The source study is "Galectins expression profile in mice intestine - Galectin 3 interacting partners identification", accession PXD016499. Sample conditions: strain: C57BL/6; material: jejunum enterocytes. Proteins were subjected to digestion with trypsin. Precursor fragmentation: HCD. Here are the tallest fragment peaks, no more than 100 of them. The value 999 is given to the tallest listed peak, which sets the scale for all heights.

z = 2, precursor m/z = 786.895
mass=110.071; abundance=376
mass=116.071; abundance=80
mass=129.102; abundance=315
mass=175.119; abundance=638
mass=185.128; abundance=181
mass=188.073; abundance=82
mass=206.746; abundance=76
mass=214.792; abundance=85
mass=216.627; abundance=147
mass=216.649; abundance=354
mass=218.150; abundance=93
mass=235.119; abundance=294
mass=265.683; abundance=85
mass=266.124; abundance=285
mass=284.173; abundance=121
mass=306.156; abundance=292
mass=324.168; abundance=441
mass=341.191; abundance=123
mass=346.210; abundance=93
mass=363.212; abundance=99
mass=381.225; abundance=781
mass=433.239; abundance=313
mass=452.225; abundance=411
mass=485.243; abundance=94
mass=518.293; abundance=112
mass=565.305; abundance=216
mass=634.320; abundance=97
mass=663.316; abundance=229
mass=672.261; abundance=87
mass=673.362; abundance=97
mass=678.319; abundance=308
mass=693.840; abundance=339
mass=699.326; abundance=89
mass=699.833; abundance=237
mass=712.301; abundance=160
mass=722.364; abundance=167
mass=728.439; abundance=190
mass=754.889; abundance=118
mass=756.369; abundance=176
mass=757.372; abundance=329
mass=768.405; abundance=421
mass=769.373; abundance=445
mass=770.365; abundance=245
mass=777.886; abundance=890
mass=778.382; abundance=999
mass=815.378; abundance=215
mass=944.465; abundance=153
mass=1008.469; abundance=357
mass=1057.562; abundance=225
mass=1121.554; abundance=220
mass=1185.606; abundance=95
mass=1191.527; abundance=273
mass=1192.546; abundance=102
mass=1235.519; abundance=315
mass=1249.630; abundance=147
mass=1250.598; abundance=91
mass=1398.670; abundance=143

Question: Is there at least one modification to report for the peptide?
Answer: Yes, it is modified: oxidation on M9.

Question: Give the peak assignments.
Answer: 218.15 y2 +AK | 346.21 y3 +Q | 433.24 y4 +S | 1008.47 y10 | 1121.55 y11 +L | 1249.63 y12 +Q | 693.84 y13^2 +H | 324.17 b3 +SVH | 452.23 b4 +Q | 565.31 b5 +L | 678.32 b13^2 | 129.10 y1-H2O | 1057.56 y11-CH4SO | 306.16 b3-H2O | 754.89 precursor-CH4SO^2 | 777.89 precursor-H2O^2 | 778.38 precursor-NH3^2 | 110.07 Imm-H

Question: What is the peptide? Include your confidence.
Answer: SVHQLGSNM(+15.99)AVSQAK
Confidence in the match: near certain
Close rivals: none found

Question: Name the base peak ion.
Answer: m/z 778.382 is precursor-NH3^2: the whole peptide after loss of ammonia.

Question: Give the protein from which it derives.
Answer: Zinc finger ZZ-type and EF-hand domain-containing protein 1 (Zzef1, Q5SSH7), residues 1226 to 1240.

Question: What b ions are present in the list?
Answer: b3, b4, b5 and b13.

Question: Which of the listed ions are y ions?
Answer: y2, y3, y4, y10, y11, y12 and y13.